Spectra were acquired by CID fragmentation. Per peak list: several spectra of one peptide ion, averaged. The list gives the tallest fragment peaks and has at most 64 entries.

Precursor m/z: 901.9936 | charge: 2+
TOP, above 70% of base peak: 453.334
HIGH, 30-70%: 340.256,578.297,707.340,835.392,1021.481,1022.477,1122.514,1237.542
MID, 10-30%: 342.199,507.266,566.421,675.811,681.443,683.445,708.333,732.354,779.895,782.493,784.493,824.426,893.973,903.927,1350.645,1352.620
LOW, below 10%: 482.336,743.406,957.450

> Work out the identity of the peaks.
340.256: b3, 342.199: internal LID, 453.334: b4, 507.266: y5, 566.421: b5, 578.297: y6, 675.811: y12²⁺, 681.443: b6, 707.340: y7, 708.333: y7 M+1, 732.354: y13²⁺, 779.895: y14-H2O²⁺, 782.493: b7, 835.392: y8, 1021.481: y9, 1022.477: y9 M+1, 1122.514: y10, 1237.542: y11, 1350.645: y12

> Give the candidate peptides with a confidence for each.
ILILIDTWQEAFGGAR
Conf.: very high, 99%
Next best: none found